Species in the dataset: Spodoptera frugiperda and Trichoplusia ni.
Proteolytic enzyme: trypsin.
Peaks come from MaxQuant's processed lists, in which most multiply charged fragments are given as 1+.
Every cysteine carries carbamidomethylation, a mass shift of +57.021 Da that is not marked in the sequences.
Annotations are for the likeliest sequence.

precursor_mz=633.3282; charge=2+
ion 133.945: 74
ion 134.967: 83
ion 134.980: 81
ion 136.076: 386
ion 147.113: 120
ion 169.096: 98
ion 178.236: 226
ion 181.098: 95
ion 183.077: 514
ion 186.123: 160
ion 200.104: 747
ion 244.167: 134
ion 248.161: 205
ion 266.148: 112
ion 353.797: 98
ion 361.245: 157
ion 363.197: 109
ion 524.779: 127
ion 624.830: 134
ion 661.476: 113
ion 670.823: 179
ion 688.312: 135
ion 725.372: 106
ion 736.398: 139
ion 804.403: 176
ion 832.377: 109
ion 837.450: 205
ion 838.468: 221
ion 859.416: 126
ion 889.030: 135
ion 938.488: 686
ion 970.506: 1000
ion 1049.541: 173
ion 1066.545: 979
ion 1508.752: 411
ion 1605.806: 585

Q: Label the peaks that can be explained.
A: y1 = 147.113 | y2 = 248.161 | y3 = 361.245 | y6 = 736.398 | y7 = 837.450 | y8 = 938.488 | y9 = 1066.545 | b2 = 200.104 | y9-NH3 = 1049.541 | y9-H2O^2+ = 524.779 | b2-NH3 = 183.077

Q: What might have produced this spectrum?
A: AQQTTNNFITK (firm)

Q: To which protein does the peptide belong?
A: Carnitine O-palmitoyltransferase 2, mitochondrial (LOC113497138, A0A7E5VVG3, Trichoplusia ni), residues 82 to 92; the same sequence is also encoded elsewhere (other genes: 1).